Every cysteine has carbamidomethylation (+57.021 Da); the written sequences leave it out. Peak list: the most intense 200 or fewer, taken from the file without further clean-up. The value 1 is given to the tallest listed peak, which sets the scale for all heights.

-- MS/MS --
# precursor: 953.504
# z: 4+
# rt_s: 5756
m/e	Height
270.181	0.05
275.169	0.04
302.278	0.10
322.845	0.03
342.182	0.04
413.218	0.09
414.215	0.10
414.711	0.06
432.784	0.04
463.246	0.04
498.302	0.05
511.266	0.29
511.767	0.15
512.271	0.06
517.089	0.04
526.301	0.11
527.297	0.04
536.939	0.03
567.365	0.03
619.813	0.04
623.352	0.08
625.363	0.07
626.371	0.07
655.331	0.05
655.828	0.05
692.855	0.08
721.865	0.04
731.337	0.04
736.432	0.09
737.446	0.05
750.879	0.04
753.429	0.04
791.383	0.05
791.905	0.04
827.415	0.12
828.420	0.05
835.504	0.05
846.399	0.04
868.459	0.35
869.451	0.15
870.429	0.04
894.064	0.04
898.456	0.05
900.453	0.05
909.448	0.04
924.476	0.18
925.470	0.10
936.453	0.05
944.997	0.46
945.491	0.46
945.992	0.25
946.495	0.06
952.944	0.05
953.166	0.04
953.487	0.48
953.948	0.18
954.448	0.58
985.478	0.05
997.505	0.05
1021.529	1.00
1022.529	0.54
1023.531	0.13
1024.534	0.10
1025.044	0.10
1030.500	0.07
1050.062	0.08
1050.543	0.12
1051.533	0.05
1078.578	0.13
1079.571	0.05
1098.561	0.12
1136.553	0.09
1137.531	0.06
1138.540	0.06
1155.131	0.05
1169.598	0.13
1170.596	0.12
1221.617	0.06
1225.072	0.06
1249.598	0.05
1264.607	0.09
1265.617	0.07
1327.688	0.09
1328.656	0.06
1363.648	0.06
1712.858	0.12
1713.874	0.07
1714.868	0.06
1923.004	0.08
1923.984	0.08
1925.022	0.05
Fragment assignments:
ion	m/z
y7+	827.415
y7++	414.215
y8+ +P	924.476
y9+ +P	1021.529
y9++	511.266
y10+ +D	1136.553
y11+ +Q	1264.607
y17++	944.997
y19++ +PL	1050.062
b3+ +GLV	270.181
b8+	898.456
b9+ +S	985.478
b10+ +L	1098.561
b11+ +A	1169.598
b13+ +SA	1327.688
b14++ +G	692.855
b18+	1712.858
b20+ +PL	1923.004
b12-H2O++	619.813
b13-H2O++	655.331
b17-H2O++	791.383
b22-NH3++	1050.543
int PPF	342.182
int PPFA	413.218
int PPFAI	526.301
int PLPPFA	623.352
int PPFAIV	625.363
y9++ iso1	511.767
y9++ iso2	512.271
b13-H2O++ iso1	655.828
y7+ iso1	828.420
y17++ iso1	945.491
y17++ iso2	945.992
y17++ iso3	946.495
y9+ iso1	1022.529
y9+ iso2	1023.531
y9+ iso3	1024.534
b11+ iso1	1170.596
y11+ iso1	1265.617
b18+ iso1	1713.874
b18+ iso2	1714.868
ID: GLVLDEDRSLASAGGASLPLPPFAIVQDPPPPVTEER (prob. 90%)
Modified residues: none | Matched intensity: 59% | Cleavages seen: 14 of 36

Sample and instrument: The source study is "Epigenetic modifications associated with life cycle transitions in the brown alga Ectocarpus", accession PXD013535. The analysed material came from Ectocarpus siliculosus. Sample conditions: strain: Ec32; material: histones from isolated nuclei; extract: acid-extracted histones, SDS-PAGE gel band, protease digest. The digesting enzyme was trypsin. Spectra were acquired by HCD fragmentation; the instrument was Q Exactive HF-X.